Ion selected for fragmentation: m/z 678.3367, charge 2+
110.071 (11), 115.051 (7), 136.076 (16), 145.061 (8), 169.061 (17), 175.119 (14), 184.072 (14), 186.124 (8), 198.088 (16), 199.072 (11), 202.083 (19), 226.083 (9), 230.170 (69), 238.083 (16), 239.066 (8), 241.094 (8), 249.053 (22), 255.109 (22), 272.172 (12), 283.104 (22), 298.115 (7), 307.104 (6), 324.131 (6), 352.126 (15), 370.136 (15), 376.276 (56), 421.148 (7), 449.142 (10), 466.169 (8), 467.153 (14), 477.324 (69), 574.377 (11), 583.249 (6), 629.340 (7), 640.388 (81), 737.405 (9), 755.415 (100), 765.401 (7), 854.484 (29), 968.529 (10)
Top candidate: EGGGSNVDYTK[+229.1629]
Chance of being right: 99%
Lower-ranked matches: none close
Modified residues: a TMT 6/10/11-plex tag on K11
Theoretical neutral mass: 1354.6568 Da
Mass error: +1.5 ppm
Backbone bonds with an ion: 6 of 10
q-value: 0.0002
Assigned peaks: y1 +K[+229.1629] 376.276 | y2 +T 477.324 | y3 +Y 640.388 | y4 +D 755.415 | y5 +V 854.484 | y6 +N 968.529 | y4-H2O 737.405 | b2-H2O 169.061 | b3-H2O 226.083 | b4-H2O 283.104 | b5-H2O 370.136 | b7-H2O 583.249 | internal GG 115.051 | internal GS 145.061 | internal SN-H2O 184.072 | internal SN 202.083 | immonium Y 136.076 | intact tag 230.170

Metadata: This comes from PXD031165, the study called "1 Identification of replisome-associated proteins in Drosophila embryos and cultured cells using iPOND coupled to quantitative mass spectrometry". Sample: Drosophila melanogaster. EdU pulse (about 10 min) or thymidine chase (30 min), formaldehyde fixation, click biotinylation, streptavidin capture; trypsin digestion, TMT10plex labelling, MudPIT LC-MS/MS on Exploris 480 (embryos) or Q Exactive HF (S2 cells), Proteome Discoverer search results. Experimental condition: extract: iPOND streptavidin pull-down of EdU-labelled nascent chromatin; multiplexed conditions: EdU pulse and thymidine chase replicates. Digestion: trypsin. Fragmentation method: HCD.